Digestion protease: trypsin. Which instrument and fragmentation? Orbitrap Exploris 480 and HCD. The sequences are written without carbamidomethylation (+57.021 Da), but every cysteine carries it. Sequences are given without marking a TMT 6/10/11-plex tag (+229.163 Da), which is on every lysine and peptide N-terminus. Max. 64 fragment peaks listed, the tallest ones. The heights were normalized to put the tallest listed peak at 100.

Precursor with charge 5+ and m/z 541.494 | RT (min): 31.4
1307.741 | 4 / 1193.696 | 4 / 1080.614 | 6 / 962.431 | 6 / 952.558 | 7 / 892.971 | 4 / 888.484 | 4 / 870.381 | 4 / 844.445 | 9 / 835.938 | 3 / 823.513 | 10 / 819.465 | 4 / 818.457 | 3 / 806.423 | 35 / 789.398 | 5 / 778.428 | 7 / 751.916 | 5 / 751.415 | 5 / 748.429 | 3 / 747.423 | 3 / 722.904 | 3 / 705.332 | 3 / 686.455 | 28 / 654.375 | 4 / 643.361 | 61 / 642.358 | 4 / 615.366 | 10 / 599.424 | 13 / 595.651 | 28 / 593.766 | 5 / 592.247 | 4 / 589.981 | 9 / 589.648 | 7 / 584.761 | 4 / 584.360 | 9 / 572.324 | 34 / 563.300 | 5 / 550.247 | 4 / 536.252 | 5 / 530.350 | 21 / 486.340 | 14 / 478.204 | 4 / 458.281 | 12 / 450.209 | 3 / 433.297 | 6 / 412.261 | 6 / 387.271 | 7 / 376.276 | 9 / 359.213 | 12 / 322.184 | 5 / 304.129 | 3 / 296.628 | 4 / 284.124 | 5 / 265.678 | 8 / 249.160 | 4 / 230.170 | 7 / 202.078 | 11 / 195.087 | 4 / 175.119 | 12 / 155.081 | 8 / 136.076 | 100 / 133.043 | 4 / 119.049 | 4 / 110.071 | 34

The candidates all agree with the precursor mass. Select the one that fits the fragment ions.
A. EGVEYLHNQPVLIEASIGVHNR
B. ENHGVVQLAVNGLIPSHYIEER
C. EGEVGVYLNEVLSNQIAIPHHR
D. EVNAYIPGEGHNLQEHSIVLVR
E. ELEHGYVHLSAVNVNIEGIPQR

Candidate D. b and y ions with a match: 4 for A, 2 for B, 3 for C, 23 for D and 2 for E.

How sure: 99%
Assignments: 110.071 [imm H] | 136.076 [imm Y] | 155.081 [PG internal] | 175.119 [y1] | 195.087 [GH internal] | 230.170 [tag ion] | 284.124 [PGE internal] | 359.213 [b1] | 387.271 [y3] | 412.261 [y7^2] | 458.281 [b2] | 478.204 [PGEGH internal] | 486.340 [y4] | 563.300 [y15^3] | 572.324 [b3] | 592.247 [PGEGHN internal] | 595.651 [y16^3] | 599.424 [y5] | 615.366 [a4] | 643.361 [b4] | 654.375 [y11^2] | 686.455 [y6] | 722.904 [y12^2] | 751.415 [y13^2] | 751.916 [y13^2+i] | 778.428 [a5] | 789.398 [b5-17] | 806.423 [b5] | 823.513 [y7] | 835.938 [y15-17^2] | 844.445 [y15^2] | 892.971 [y16^2] | 952.558 [y8] | 1080.614 [y9] | 1193.696 [y10] | 1307.741 [y11]
Probably co-isolated: GTPVYACLPGK [z=3] - 376.276 [y1] | 433.297 [y2] | 530.350 [y3] | 584.360 [b4] | 747.423 [b5] | 818.457 [b6]